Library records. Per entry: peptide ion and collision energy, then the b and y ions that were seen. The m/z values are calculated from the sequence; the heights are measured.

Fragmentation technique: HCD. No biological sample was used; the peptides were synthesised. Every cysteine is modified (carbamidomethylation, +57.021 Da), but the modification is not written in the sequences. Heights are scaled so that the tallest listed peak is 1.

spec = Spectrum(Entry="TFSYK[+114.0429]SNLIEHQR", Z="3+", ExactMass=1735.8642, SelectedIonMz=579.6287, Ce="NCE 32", data=[
    (175.119, 0.29, "y1"),
    (220.622, 0.06, "y3(2+)"),
    (249.123, 0.42, "b2"),
    (303.178, 0.18, "y2"),
    (336.155, 0.10, "b3"),
    (341.685, 0.04, "y5(2+)"),
    (398.227, 0.06, "y6(2+)"),
    (440.236, 0.55, "y3"),
    (498.765, 0.15, "y8(2+)"),
    (569.279, 1.00, "y4"),
    (619.834, 0.53, "y9(2+)"),
    (682.363, 0.64, "y5"),
    (701.365, 0.24, "y10(2+)"),
    (744.881, 0.87, "y11(2+)"),
    (795.447, 0.28, "y6"),
    (818.416, 0.05, "y12(2+)"),
    (909.490, 0.26, "y7"),
    (996.522, 0.77, "y8"),
    (1238.660, 0.09, "y9")
])

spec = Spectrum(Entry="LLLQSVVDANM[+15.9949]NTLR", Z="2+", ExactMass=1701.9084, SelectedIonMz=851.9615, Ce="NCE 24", data=[
    (175.119, 0.09, "y1"),
    (227.175, 0.46, "b2"),
    (288.203, 0.05, "y2"),
    (340.259, 0.17, "b3"),
    (389.251, 0.04, "y3"),
    (468.318, 0.20, "b4"),
    (503.294, 0.08, "y4"),
    (525.256, 0.01, "y9(2+)"),
    (555.350, 0.13, "b5"),
    (618.306, 0.02, "y11(2+)"),
    (650.329, 0.08, "y5"),
    (654.419, 0.20, "b6"),
    (682.335, 0.24, "y12(2+)"),
    (738.877, 0.32, "y13(2+)"),
    (753.487, 0.10, "b7"),
    (764.372, 0.22, "y6"),
    (795.419, 0.02, "y14(2+)"),
    (835.409, 0.27, "y7"),
    (868.514, 0.05, "b8"),
    (939.551, 0.03, "b9"),
    (950.436, 0.72, "y8"),
    (1049.504, 1.00, "y9"),
    (1148.573, 0.27, "y10"),
    (1200.629, 0.02, "b11"),
    (1235.605, 0.51, "y11"),
    (1363.663, 0.14, "y12"),
    (1476.748, 0.05, "y13")
])

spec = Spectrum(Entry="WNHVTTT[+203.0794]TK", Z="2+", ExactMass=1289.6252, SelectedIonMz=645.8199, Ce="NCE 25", data=[
    (147.113, 0.12, "y1"),
    (248.160, 0.09, "y2"),
    (301.130, 0.26, "b2"),
    (438.188, 0.48, "b3"),
    (495.759, 1.00, "y7(2+)"),
    (537.257, 0.35, "b4"),
    (552.780, 0.25, "y8(2+)"),
    (638.305, 0.08, "b5"),
    (739.352, 0.09, "b6"),
    (754.383, 0.33, "y5"),
    (853.451, 0.25, "y6"),
    (990.510, 0.46, "y7"),
    (1104.553, 0.03, "y8")
])

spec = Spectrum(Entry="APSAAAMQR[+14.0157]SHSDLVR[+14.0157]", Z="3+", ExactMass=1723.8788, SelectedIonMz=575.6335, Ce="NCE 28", data=[
    (169.097, 0.08, "b2"),
    (189.135, 0.04, "y1"),
    (256.129, 0.06, "b3"),
    (327.166, 0.04, "b4"),
    (398.203, 0.03, "b5"),
    (401.287, 0.05, "y3"),
    (563.310, 0.04, "y9(2+)"),
    (603.346, 0.02, "y5"),
    (628.830, 0.12, "y10(2+)"),
    (662.807, 0.01, "b13(2+)"),
    (664.349, 0.30, "y11(2+)"),
    (699.867, 0.39, "y12(2+)"),
    (735.386, 0.32, "y13(2+)"),
    (778.902, 1.00, "y14(2+)"),
    (827.437, 0.10, "y7")
])

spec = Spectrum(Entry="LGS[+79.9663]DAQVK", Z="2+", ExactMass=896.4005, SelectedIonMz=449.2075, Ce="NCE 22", data=[
    (147.113, 0.49, "y1"),
    (171.113, 0.46, "b2"),
    (246.181, 0.18, "y2"),
    (338.111, 0.13, "b3"),
    (374.240, 0.06, "y3"),
    (445.277, 0.23, "y4"),
    (453.138, 0.09, "b4"),
    (560.304, 0.22, "y5"),
    (652.234, 0.04, "b6"),
    (727.302, 0.55, "y6"),
    (751.302, 0.05, "b7"),
    (784.324, 1.00, "y7")
])

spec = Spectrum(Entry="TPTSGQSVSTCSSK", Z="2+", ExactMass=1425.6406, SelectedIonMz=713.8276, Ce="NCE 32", data=[
    (147.113, 0.10, "y1"),
    (199.108, 0.68, "b2"),
    (234.145, 0.16, "y2"),
    (300.155, 0.17, "b3"),
    (321.177, 0.21, "y3"),
    (387.187, 0.13, "b4"),
    (444.209, 0.07, "b5"),
    (481.208, 0.27, "y4"),
    (492.227, 0.03, "y9(2+)"),
    (564.253, 0.03, "y11(2+)"),
    (572.267, 0.10, "b6"),
    (582.255, 0.25, "y5"),
    (614.777, 0.06, "y12(2+)"),
    (659.299, 0.07, "b7"),
    (663.304, 1.00, "y13(2+)"),
    (669.287, 0.82, "y6"),
    (758.368, 0.05, "b8"),
    (768.356, 0.29, "y7"),
    (845.400, 0.02, "b9"),
    (855.388, 0.75, "y8"),
    (983.446, 0.21, "y9"),
    (1040.468, 0.55, "y10"),
    (1127.500, 0.75, "y11"),
    (1193.510, 0.02, "b12"),
    (1228.547, 0.59, "y12"),
    (1325.600, 0.03, "y13")
])

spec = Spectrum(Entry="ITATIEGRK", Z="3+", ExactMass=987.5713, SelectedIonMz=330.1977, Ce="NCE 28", data=[
    (147.113, 0.02, "y1"),
    (180.621, 0.02, "y3(2+)"),
    (215.139, 0.15, "b2"),
    (245.143, 0.01, "y4(2+)"),
    (301.685, 0.15, "y5(2+)"),
    (352.208, 0.34, "y6(2+)"),
    (360.235, 0.36, "y3"),
    (387.224, 0.02, "b4"),
    (387.727, 0.19, "y7(2+)"),
    (438.251, 0.16, "y8(2+)"),
    (489.278, 1.00, "y4"),
    (602.362, 0.55, "y5"),
    (703.410, 0.67, "y6"),
    (774.447, 0.07, "y7")
])

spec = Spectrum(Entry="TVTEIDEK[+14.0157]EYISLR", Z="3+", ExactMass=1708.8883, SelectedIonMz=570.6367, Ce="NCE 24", data=[
    (201.123, 0.12, "b2"),
    (302.171, 0.01, "b3"),
    (526.293, 0.07, "y8(2+)"),
    (583.806, 0.03, "y9(2+)"),
    (640.348, 0.06, "y10(2+)"),
    (704.870, 0.07, "y11(2+)"),
    (755.393, 1.00, "y12(2+)"),
    (804.928, 0.01, "y13(2+)")
])